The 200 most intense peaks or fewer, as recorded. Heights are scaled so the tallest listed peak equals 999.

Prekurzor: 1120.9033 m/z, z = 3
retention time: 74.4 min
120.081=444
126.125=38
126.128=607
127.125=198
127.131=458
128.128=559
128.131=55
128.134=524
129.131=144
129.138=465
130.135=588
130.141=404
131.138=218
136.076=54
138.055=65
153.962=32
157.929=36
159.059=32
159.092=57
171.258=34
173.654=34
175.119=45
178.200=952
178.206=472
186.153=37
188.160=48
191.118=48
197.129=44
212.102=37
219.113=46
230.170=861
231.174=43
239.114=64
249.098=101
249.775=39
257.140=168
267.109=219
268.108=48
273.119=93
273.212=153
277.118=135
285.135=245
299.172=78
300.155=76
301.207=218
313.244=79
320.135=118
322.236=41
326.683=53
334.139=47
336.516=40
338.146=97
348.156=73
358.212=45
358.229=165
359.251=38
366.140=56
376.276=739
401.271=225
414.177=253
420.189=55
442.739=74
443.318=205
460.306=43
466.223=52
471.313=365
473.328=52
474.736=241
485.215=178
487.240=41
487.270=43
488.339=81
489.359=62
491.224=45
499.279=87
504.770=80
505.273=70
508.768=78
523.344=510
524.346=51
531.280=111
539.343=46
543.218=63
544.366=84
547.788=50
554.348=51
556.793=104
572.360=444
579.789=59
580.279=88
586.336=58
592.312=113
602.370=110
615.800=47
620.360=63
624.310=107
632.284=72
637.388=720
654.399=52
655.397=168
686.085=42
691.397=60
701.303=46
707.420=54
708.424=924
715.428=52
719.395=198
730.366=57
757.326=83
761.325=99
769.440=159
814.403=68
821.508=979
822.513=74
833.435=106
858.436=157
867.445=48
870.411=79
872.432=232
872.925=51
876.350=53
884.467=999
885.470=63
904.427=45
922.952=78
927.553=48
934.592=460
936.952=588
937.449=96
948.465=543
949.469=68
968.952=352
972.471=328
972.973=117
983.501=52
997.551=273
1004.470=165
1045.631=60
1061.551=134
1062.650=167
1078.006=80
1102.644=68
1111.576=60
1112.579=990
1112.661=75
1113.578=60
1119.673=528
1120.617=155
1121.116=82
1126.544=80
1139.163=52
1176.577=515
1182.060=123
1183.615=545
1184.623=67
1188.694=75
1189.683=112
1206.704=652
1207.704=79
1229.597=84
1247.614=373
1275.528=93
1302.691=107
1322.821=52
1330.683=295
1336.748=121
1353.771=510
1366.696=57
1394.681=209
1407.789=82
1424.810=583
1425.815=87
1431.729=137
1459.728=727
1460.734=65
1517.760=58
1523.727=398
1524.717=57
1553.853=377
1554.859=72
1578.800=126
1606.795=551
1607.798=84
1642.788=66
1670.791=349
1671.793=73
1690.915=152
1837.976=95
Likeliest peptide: [+229.1629]-AGLTM[+15.9949]NDIDAFEFHEAFSGQILANFK[+229.1629], 99%
Mods: a TMT 6/10/11-plex tag on the N-terminus, oxidation on M5 and a TMT 6/10/11-plex tag on K26 | Chemical formula: C147[13C]8H232N34[15N]2O45S | Calculated mass: 3359.6902 Da | Precursor error: -0.6 ppm | Cleavages seen: 24 of 25 | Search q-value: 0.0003 | Measured neutral mass: 3359.688 Da | Stretches of unproven order: S18-G19
Interpreted peaks: imm F = 120.08 | reporter = 126.13 | reporter = 126.13 | reporter = 127.13 | reporter = 127.13 | reporter = 128.13 | reporter = 128.13 | reporter = 128.13 | reporter = 129.13 | reporter = 129.14 | reporter = 130.14 | reporter = 130.14 | reporter = 131.14 | internal AF-CO = 191.12 | internal AF = 219.11 | tag ion = 230.17 | tag ion 13C = 231.17 | internal HE-CO = 239.11 | internal HE-H2O = 249.10 | internal FH-CO = 257.14 | internal HE = 267.11 | internal SGQ = 273.12 | a1 = 273.21 | internal FE = 277.12 | internal FH = 285.14 | internal GQI = 299.17 | internal IDA = 300.16 | b1 = 301.21 | internal HEA-H2O = 320.14 | internal DAF = 334.14 | internal HEA = 338.15 | internal AFE = 348.16 | b2 = 358.23 | y1-NH3 = 359.25 | y1 = 376.28 | internal EFH = 414.18 | internal FSGQ = 420.19 | a3 = 443.32 | b3 = 471.31 | internal FHEA = 485.22 | y2 = 523.34 | y2 13C = 524.35 | internal EFHE = 543.22 | a4 = 544.37 | b4-H2O = 554.35 | b4 = 572.36 | y3-NH3 = 620.36 | y3 = 637.39 | b5-CH4SO = 655.40 | y4-NH3 = 691.40 | y4 = 708.42 | b5 = 719.40 | b6-CH4SO = 769.44 | y5 = 821.51 | y5 13C = 822.51 | b6 = 833.44 | b7-CH4SO = 884.47 | b7-CH4SO 13C = 885.47 | b14²⁺ = 904.43 | y6 = 934.59 | b7 = 948.47 | b7 13C = 949.47 | b15²⁺ = 968.95 | b8-CH4SO = 997.55 | b16²⁺ = 1004.47 | y7-NH3 = 1045.63 | b8 = 1061.55 | y7 = 1062.65 | b17²⁺ = 1078.01 | y8-NH3 = 1102.64 | b9-CH4SO = 1112.58 | b9-CH4SO 13C = 1113.58 | b9 = 1176.58 | b10-CH4SO = 1183.62 | b10-CH4SO 13C = 1184.62 | y9-H2O = 1188.69 | y9-NH3 = 1189.68 | y9 = 1206.70 | y9 13C = 1207.70 | b10-H2O = 1229.60 | b10 = 1247.61 | b11-CH4SO = 1330.68 | y10-NH3 = 1336.75 | y10 = 1353.77 | a11 = 1366.70 | b11 = 1394.68 | y11-NH3 = 1407.79 | y11 = 1424.81 | y11 13C = 1425.82 | b12-CH4SO = 1459.73 | b12-CH4SO 13C = 1460.73 | b12 = 1523.73 | b12 13C = 1524.72 | y12 = 1553.85 | y12 13C = 1554.86 | b13-CH4SO = 1606.80 | b13-CH4SO 13C = 1607.80 | a13 = 1642.79 | b13 = 1670.79 | b13 13C = 1671.79 | y13 = 1690.92 | y14 = 1837.98

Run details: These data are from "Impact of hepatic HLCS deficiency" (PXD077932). Source organism: Mus musculus. Digest: trypsin. Spectra were acquired by HCD fragmentation; the instrument was Orbitrap Fusion Lumos.